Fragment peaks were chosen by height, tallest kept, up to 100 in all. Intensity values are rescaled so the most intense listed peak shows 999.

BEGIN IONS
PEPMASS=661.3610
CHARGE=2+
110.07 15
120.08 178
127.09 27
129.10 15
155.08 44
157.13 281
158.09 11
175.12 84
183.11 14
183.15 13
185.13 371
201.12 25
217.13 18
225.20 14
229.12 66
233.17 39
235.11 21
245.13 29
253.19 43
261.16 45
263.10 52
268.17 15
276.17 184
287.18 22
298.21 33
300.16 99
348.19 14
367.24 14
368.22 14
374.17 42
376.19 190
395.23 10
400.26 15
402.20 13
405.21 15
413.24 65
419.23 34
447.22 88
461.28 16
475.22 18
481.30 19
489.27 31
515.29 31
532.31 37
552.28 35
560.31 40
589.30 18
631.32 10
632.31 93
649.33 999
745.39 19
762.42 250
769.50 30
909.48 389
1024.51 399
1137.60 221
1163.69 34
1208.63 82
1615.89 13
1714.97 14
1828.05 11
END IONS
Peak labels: 175.12 [y1 +R], 276.17 [y2 +T], 405.21 [y3 +E], 552.28 [y4 +F], 649.33 [y5 +P], 762.42 [y6 +L], 909.48 [y7 +F], 1024.51 [y8 +D], 1137.60 [y9 +L], 1208.63 [y10 +A], 185.13 [b2 +LA], 298.21 [b3 +L], 413.24 [b4 +D], 560.31 [b5 +F], 158.09 [y1-NH3], 631.32 [y5-H2O], 632.31 [y5-NH3], 745.39 [y6-NH3], 395.23 [b4-H2O], 157.13 [a2], 532.31 [a5], 201.12 [int(LD-CO)], 217.13 [int(PF-CO)], 229.12 [int(LD)], 233.17 [int(FL-CO)], 235.11 [int(DF-CO)], 245.13 [int(PF)], 261.16 [int(FL)], 263.10 [int(DF)], 300.16 [int(ALD)], 374.17 [int(PFE)], 376.19 [int(LDF)], 447.22 [int(ALDF)], 475.22 [int(PFET)], 489.27 [int(LDFL)], 120.08 [immonium F]
Suggested sequence: LALDFLPFETR (prob. 0.99)
PTMs: none | Elemental formula: C63H96N14O17 | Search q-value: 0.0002 | Protein match: Vitamin B12-dependent ribonucleotide reductase (nrdJ, A0ABY3YX39) | Protein's organism: Streptomyces rimosus | Stretches of unproven order: none

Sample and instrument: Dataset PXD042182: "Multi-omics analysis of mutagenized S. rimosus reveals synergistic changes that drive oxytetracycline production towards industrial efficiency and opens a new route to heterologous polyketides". organism=Streptomyces rimosus subsp. rimosus. Experimental condition: material: cells. The digesting enzyme was trypsin. The instrument used was Q Exactive HF. Multiply charged fragments may be listed at their singly charged m/z, since the data were charge-deconvoluted.